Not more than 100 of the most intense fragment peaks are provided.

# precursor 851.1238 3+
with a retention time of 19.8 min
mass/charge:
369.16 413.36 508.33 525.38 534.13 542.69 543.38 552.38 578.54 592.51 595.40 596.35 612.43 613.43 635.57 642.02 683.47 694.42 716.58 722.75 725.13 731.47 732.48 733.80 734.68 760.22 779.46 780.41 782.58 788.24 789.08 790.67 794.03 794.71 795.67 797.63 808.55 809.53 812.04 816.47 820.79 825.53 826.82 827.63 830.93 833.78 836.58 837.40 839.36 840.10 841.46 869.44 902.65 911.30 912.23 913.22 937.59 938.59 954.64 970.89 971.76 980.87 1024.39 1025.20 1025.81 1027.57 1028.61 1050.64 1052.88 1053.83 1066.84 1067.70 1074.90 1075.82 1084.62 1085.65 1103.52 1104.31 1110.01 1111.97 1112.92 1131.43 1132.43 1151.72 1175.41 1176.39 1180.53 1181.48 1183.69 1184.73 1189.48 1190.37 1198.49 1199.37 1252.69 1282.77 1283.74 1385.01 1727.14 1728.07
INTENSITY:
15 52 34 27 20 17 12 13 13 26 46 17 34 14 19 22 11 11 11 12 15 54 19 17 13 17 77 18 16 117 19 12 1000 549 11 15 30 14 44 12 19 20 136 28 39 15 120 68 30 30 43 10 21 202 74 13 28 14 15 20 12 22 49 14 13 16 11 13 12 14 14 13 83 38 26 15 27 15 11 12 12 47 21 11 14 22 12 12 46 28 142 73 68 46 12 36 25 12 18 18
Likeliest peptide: [+57.0215]-DTLTSRPAQGVVTTLENVSPPRR
P(correct): 0.60
Could also be: D[+57.0215]TLTSRPAQGVVTTLENVSPPRR, probability 0.10
Ions assigned, taking the likeliest candidate: 413.36 (y7^2), 508.33 (y4-NH3), 525.38 (y4), 592.51 (b11^2), 595.40 (y5-NH3), 596.35 (y5-NH3 iso1), 612.43 (y5), 613.43 (y5 iso1), 642.02 (b12^2), 731.47 (b6), 732.48 (b6 iso1), 788.24 (y22-H2O^3 or y22-NH3^3), 794.03 (y22^3), 808.55 (y7-NH3), 809.53 (y7-NH3 iso1), 825.53 (y7), 826.82 (y15^2), 911.30 (y17^2), 937.59 (y8-NH3), 938.59 (y8-NH3 iso1), 1084.62 (b10), 1085.65 (b10 iso1), 1183.69 (b11), 1184.73 (b11 iso1), 1189.48 (b22^2), 1282.77 (b12), 1283.74 (b12 iso1)

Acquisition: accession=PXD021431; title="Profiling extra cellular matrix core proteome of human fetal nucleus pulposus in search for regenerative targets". The sample is from Homo sapiens. The sample was digested using trypsin. Which instrument and fragmentation? LTQ Orbitrap Velos and CID. Expect fragment mass errors of up to 0.5 m/z.